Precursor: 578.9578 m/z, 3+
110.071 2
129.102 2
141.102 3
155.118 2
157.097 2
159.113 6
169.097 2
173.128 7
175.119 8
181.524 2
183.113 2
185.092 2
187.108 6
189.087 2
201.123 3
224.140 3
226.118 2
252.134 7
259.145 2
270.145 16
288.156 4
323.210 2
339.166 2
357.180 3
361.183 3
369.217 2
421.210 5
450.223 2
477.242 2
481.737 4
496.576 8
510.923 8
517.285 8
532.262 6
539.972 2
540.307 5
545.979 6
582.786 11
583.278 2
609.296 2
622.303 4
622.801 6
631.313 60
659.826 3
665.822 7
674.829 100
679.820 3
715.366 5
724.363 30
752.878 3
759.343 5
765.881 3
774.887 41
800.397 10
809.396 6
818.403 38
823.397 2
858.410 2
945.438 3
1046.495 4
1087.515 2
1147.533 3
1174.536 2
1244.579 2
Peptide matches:
#1 VSTVSPTTSVSGDRGER (0.99)
Precursor mass error: -1.6 ppm
Explained intensity: 80%
Backbone bonds with an ion: 11 of 16
Protein match: Transmembrane protein (TGME49_233220, S8F2E2)
Residues: 1323-1339
Species: Toxoplasma gondii
Observed mass: 1733.852 Da
Order taken from the database: S9-D13, G15-E16
Peak assignments: 157.097 is int. SP-CO; 159.113 is a2; 169.097 is b2-H2O; 173.128 is int. TV-CO; 175.119 is y1; 183.113 is int. TV-H2O; 185.092 is int. SP; 187.108 is b2; 189.087 is int. ST; 201.123 is int. TV; 259.145 is y4^2+; 270.145 is b3-H2O; 288.156 is b3; 361.183 is y3; 369.217 is b4-H2O; 481.737 is y9^2+; 517.285 is y4; 532.262 is y10^2+; 582.786 is y11^2+; 622.303 is y12-H2O^2+; 622.801 is y12-NH3^2+; 631.313 is y12^2+; 665.822 is y13-H2O^2+; 674.829 is y13^2+; 724.363 is y14^2+; 759.343 is y7-NH3; 765.881 is y15-H2O^2+; 774.887 is y15^2+; 809.396 is y16-H2O^2+; 818.403 is y16^2+; 858.410 is y8-NH3; 945.438 is y9-NH3; 1046.495 is y10-NH3; 1147.533 is y11-NH3; 1244.579 is y12-NH3

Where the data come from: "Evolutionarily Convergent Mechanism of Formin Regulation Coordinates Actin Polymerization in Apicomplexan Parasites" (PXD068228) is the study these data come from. The biological material was derived from Toxoplasma gondii ME49. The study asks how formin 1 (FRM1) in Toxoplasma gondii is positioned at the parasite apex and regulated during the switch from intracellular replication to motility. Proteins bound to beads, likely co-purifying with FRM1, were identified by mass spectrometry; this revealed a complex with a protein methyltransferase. Recorded for this sample: strain: ME49; extract: in-gel tryptic digest. The enzyme used for digestion was trypsin. Spectra from Orbitrap Eclipse.